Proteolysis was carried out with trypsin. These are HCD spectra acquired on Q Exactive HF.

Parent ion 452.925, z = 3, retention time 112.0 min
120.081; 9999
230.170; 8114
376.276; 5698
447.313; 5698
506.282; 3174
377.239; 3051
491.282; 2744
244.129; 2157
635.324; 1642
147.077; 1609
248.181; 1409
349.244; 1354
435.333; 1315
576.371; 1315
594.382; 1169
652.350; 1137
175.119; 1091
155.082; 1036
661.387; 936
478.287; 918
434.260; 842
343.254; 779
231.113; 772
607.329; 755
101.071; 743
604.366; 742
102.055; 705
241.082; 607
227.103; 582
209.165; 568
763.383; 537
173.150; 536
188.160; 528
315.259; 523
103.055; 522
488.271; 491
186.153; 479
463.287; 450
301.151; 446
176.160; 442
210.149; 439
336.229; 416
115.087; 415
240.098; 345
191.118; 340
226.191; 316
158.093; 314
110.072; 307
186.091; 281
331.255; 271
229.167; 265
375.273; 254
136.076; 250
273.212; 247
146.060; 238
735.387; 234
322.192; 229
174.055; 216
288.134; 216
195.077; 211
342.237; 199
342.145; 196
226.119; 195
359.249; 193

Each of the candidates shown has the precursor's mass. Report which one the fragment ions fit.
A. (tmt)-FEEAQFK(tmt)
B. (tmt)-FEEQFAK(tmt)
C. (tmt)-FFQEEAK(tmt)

B = (tmt)-FEEQFAK(tmt).

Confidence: near certain
Annotated peaks: immonium Q (101.071); immonium E (102.055); immonium F (120.081); tag ion (230.170); a1 (349.244); y1-17 (359.249); y1 (376.276); b1 (377.239); y2 (447.313); a2 (478.287); b2-18 (488.271); b2 (506.282); y3-18 (576.371); y3 (594.382); a3 (607.329); b3 (635.324); a4 (735.387); b4 (763.383)